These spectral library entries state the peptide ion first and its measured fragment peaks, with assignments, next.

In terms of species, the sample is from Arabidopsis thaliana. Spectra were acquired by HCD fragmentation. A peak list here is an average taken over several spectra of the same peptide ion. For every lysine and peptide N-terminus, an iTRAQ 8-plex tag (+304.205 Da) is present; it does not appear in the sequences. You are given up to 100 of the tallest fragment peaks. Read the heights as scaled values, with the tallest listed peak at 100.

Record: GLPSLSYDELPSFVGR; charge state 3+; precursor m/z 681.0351
109.4637 ... 8
109.4978 ... 12
136.0754 ... 75 = immonium Y
157.0967 ... 12 = int(VG)
167.0810 ... 26 = int(PS-18)
175.1186 ... 32 = y1
185.0916 ... 29 = int(PS)
201.1839 ... 15
217.0829 ... 7 = int(DE-28)
219.1491 ... 9
223.1072 ... 24 = int(SY-28)
232.1390 ... 12 = y2
245.0769 ... 18 = int(DE)
251.1005 ... 11 = int(SY)
314.1490 ... 22 = int(PSF-18)
331.2101 ... 8 = y3
332.1598 ... 25 = int(PSF)
362.2302 ... 74 = b1
367.1964 ... 8
403.2350 ... 9
431.2238 ... 6 = int(PSFV)
447.3195 ... 49 = a2
451.3194 ... 8
475.3147 ... 100 = b2
565.3095 ... 22 = y5
641.3878 ... 24 = b4-18
659.4000 ... 27 = b4
660.4139 ... 7 = b4 isotope
662.3621 ... 93 = y6
744.4830 ... 7 = a5
772.4818 ... 9 = b5
775.4447 ... 12 = y7
841.5057 ... 13 = b6-18
859.5146 ... 9 = b6
904.4802 ... 12 = y8
ID confidence: very strong, 99%

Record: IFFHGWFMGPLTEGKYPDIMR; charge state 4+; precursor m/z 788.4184
106.7306 ... 6
106.7634 ... 3
106.7956 ... 3
110.0712 ... 100 = immonium H
127.0870 ... 9 = int(GP-28)
130.0652 ... 7
136.0753 ... 6 = immonium Y
141.0937 ... 7
143.0999 ... 5
145.1008 ... 9
147.1098 ... 5
149.1175 ... 3
155.0817 ... 5 = int(GP)
159.0917 ... 17 = immonium W
175.1193 ... 18 = y1
183.1494 ... 9
195.0872 ... 11 = int(HG)
201.1848 ... 18
203.1838 ... 12
205.1902 ... 8
213.0865 ... 6 = int(PD)
216.1135 ... 6 = int(GW-28)
219.1948 ... 9
244.1079 ... 12 = int(GW)
285.1355 ... 5 = int(FH)
286.1197 ... 4 = int(MGP)
289.1326 ... 6 = y2-17
294.1820 ... 4
305.2092 ... 9 = intact tag
306.1590 ... 5 = y2
326.1710 ... 4 = int(PDI)
390.2977 ... 7 = a1
411.2499 ... 7
418.2939 ... 41 = b1
419.2432 ... 29 = y3
425.2477 ... 17 = b4^2
453.7584 ... 35 = b5^2
532.8012 ... 12
537.3689 ... 8 = a2
546.8005 ... 6 = b6^2
565.3621 ... 39 = b2
631.3219 ... 17 = y5
642.3480 ... 4 = y8^2
684.4363 ... 16 = a3
712.4314 ... 46 = b3
794.3820 ... 10 = y6
ID confidence: very strong, 99%

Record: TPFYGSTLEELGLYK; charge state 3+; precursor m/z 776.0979
136.0753 ... 98 = immonium Y
143.1004 ... 21
145.1002 ... 19
201.1840 ... 63
203.1830 ... 37
205.1894 ... 19
215.1392 ... 23 = int(TL)
217.1326 ... 18
219.1947 ... 42
221.1937 ... 23
243.1343 ... 18 = int(LE)
259.0921 ... 19 = int(EE)
305.2086 ... 15 = intact tag
362.2319 ... 27
388.2465 ... 68
406.2566 ... 100 = b1
435.7347 ... 20
451.3137 ... 74 = y1
614.3774 ... 49 = y2
650.3777 ... 79 = b3
784.4850 ... 27 = y4
813.4447 ... 20 = b4
870.4600 ... 23 = b5
1040.5249 ... 23 = b7-18
ID confidence: very strong, 99%